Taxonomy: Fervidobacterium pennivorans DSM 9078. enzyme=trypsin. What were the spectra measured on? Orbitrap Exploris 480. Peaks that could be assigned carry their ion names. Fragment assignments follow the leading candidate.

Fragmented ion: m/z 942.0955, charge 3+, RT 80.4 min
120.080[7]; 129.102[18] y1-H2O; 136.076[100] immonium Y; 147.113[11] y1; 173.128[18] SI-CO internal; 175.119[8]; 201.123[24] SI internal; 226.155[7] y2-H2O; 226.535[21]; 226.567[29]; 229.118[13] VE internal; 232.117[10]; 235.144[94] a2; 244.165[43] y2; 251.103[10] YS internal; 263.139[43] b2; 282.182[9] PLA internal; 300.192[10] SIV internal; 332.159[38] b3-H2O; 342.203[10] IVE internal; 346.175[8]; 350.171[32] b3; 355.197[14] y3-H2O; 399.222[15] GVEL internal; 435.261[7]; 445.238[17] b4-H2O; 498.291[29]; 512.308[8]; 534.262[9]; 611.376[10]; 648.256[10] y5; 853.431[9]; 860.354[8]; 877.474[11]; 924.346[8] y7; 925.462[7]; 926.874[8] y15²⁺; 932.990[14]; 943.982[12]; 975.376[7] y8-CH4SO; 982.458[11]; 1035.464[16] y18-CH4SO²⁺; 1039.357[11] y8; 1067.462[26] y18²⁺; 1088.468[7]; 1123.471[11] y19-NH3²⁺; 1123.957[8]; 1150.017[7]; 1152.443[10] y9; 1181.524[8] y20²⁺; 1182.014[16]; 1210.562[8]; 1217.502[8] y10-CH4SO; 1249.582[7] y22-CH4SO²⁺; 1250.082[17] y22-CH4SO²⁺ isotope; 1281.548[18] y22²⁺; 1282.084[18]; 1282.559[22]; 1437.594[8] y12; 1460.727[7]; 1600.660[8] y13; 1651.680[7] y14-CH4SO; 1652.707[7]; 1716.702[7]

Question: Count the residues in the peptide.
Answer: Peptide length = 24 residues.

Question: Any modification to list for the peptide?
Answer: Yes, record oxidation on M18 and carbamidomethylation on C20.

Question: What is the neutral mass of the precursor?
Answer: With 1.00728 as the proton mass, (m/z − 1.00728) × 3 = 2823.265 Da.

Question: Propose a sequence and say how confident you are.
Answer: {"VYSIVEPLAHDYGVELDM[+15.9949]EC[+57.0215]DEPK": 0.99}

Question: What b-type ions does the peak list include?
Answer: b2 and b3.

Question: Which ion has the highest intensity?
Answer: Ion immonium Y is the peak at m/z 136.076: the immonium ion of tyrosine.

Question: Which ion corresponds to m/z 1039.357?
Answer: m/z 1039.357 = y8; the last 8 residues (DMECDEPK), charge 1+.

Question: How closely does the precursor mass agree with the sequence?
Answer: Using the theoretical m/z of 942.0946, one obtains an error of +1.0 ppm.